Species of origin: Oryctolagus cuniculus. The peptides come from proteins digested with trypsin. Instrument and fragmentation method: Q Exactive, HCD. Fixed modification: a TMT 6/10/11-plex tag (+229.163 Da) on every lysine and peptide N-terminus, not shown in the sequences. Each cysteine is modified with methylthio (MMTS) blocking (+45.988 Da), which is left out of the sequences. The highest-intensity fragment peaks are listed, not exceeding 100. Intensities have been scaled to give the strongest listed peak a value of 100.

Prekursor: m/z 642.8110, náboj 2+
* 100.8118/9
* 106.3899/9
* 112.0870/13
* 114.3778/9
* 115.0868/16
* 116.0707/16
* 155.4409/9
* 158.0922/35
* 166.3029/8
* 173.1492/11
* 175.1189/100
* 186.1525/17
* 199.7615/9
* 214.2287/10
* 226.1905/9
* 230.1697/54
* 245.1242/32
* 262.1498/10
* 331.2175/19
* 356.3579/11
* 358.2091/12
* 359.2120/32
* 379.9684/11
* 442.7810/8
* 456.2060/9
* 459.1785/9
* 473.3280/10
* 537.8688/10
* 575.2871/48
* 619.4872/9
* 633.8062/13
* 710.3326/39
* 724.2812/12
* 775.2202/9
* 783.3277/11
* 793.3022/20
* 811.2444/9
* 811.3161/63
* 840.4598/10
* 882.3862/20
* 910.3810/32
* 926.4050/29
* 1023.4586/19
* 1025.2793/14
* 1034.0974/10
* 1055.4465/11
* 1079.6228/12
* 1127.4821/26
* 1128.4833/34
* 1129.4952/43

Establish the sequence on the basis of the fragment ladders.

Precursor (2+) at m/z 642.8110: neutral mass 1283.607 Da.

We read the y series from the C-terminus, starting from water plus a proton (19.018):
y1 175.1189: +156.1011 = R
y2 262.1498: +87.0309 = S
y(n) 710.3326: +448.1828 = unidentified residues
y(n) 926.4050: +216.0724 = maybe D + T, or E + S; order not shown
Remaining mass between the last y ion and MH+: 358.21 = E with the terminal +229.16

b series, N-terminal residue first, counted from a proton (1.007):
b1 359.2120: +358.2047 = E with the terminal +229.16
b3 575.2871: +216.0751 = maybe D + T, or E + S; order not shown
b4 724.2812: +148.9941 = C(+45.99)
b5 811.3161: +87.0349 = S
b6 910.3810: +99.0649 = V
b7 1023.4586: +113.0776 = L/I
(MH+ - H2O) less the final b ion: 243.15 = maybe R + S; order not shown

The steps fix E<216.0751>CSVLSR, where a mass stands for residues that they leave open. Any L could be I.

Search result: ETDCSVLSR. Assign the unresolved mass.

Gap 216.0751 -> TD (216.075)
Total: 1283.605 Da calculated, 1283.607 Da from the precursor.

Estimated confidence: 99%
Annotated peaks:
112.0870 → R-NH3 immonium
158.0922 → y1-NH3
175.1189 → y1
230.1697 → tag ion
245.1242 → y2-NH3
262.1498 → y2
331.2175 → a1
358.2091 → y3-NH3
359.2120 → b1
575.2871 → b3
633.8062 → precursor-H2O++
710.3326 → y6
724.2812 → b4
793.3022 → b5-H2O
811.3161 → b5
882.3862 → a6
910.3810 → b6
926.4050 → y8
1023.4586 → b7